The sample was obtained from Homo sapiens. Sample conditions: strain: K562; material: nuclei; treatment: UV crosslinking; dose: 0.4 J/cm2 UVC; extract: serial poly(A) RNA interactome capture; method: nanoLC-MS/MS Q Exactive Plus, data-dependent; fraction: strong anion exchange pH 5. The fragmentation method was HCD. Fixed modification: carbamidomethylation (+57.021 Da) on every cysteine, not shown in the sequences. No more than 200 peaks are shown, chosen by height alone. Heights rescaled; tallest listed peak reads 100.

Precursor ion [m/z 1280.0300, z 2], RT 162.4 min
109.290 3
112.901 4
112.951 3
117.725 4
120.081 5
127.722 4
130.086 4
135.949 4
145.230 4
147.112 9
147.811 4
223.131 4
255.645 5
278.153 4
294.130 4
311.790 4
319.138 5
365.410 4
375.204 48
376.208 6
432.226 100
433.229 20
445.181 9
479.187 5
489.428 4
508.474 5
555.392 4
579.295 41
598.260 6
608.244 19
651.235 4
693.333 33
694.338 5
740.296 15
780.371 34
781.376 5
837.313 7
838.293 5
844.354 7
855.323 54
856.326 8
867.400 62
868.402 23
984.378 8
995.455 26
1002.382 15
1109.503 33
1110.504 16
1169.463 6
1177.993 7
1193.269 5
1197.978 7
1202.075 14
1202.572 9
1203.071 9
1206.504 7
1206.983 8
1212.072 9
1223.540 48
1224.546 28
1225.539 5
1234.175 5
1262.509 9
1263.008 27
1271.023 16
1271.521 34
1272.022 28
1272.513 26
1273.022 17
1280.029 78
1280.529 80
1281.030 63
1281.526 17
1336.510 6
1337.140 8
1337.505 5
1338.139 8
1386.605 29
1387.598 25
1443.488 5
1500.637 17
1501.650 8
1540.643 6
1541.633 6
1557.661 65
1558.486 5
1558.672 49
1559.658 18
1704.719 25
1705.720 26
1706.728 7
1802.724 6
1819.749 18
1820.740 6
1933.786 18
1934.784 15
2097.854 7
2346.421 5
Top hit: FGGGGSYNDFGNYNNQSSNFGPMK, confident
Modified residues: none
Formula: C111H151N31O38S
Monoisotopic mass: 2558.0557 Da
Precursor mass error: -4.0 ppm
Assignments:
- 120.081: F immonium
- 130.086: y_1-NH3
- 147.112: y_1
- 278.153: y_2
- 319.138: b_4
- 375.204: y_3
- 376.208: y_3 isotope
- 432.226: y_4
- 433.229: y_4 isotope
- 445.181: b_6-H2O
- 579.295: y_5
- 608.244: b_7-H2O
- 693.333: y_6
- 694.338: y_6 isotope
- 740.296: b_8
- 780.371: y_7
- 781.376: y_7 isotope
- 837.313: b_9-H2O
- 838.293: b_9-NH3
- 844.354: y_15-NH3++
- 855.323: b_9
- 856.326: b_9 isotope
- 867.400: y_8
- 868.402: y_8 isotope
- 984.378: b_10-H2O
- 995.455: y_9
- 1002.382: b_10
- 1109.503: y_10
- 1110.504: y_10 isotope
- 1169.463: y_22-NH3++
- 1177.993: y_22++
- 1197.978: y_23-NH3++
- 1206.504: y_23++
- 1223.540: y_11
- 1224.546: y_11 isotope
- 1225.539: y_11 2nd isotope
- 1271.023: parent-H2O++
- 1271.521: parent-NH3++
- 1272.022: parent-NH3++ isotope
- 1272.513: parent-NH3++ 2nd isotope
- 1273.022: parent-NH3++ 3rd isotope
- 1280.029: parent++
- 1280.529: parent++ isotope
- 1281.030: parent++ 2nd isotope
- 1281.526: parent++ 3rd isotope
- 1336.510: b_13
- 1337.505: b_13 isotope
- 1386.605: y_12
- 1387.598: y_12 isotope
- 1500.637: y_13
- 1501.650: y_13 isotope
- 1540.643: y_14-NH3
- 1557.661: y_14
- 1558.672: y_14 isotope
- 1704.719: y_15
- 1705.720: y_15 isotope
- 1706.728: y_15 2nd isotope
- 1802.724: y_16-NH3
- 1819.749: y_16
- 1820.740: y_16 isotope
- 1933.786: y_17
- 1934.784: y_17 isotope